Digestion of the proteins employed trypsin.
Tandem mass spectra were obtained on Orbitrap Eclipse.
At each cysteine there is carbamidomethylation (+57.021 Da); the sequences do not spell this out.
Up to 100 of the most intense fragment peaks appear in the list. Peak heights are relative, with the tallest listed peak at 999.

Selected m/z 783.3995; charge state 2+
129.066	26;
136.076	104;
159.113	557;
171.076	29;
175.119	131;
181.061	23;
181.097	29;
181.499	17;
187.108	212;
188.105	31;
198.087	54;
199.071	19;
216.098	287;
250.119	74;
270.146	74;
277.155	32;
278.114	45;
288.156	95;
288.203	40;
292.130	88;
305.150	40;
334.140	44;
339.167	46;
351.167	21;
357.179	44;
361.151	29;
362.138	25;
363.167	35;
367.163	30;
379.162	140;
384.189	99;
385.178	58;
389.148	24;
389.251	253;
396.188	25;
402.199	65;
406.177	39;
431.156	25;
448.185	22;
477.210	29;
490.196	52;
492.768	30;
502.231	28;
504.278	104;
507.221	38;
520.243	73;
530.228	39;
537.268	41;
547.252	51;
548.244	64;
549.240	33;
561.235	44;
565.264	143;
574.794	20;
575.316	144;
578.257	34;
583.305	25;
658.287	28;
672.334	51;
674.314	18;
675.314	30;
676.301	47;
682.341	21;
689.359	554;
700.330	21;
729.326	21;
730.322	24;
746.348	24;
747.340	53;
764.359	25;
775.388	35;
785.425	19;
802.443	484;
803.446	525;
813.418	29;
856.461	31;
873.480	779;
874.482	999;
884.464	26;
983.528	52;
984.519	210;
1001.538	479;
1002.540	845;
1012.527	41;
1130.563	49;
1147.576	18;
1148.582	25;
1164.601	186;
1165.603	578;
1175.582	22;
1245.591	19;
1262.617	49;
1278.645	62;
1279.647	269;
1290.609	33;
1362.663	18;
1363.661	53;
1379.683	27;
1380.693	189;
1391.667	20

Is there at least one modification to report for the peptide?
No modification to report.

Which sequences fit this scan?
SVTNYQAINADTLR (almost certain)

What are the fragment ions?
136.076 imm. Y
159.113 a2
175.119 y1
187.108 b2
188.105 internal TN-CO
198.087 internal TN-H2O
216.098 internal TN
250.119 internal NY-CO
270.146 b3-H2O
278.114 internal NY
288.156 b3
288.203 y2
292.130 internal YQ
361.151 internal TNY-H2O
363.167 internal YQA
379.162 internal TNY
384.189 b4-H2O
389.251 y3
402.199 b4
477.210 internal NYQA
504.278 y4
507.221 internal TNYQ
537.268 a5
547.252 b5-H2O
565.264 b5
575.316 y5
672.334 y6-NH3
675.314 b6-H2O
676.301 b6-NH3
689.359 y6
746.348 b7-H2O
764.359 b7
802.443 y7
856.461 y8-NH3
873.480 y8
983.528 y9-H2O
984.519 y9-NH3
1001.538 y9
1147.576 y10-NH3
1148.582 y10-NH3 M+1
1164.601 y10
1278.645 y11
1362.663 y12-NH3
1379.683 y12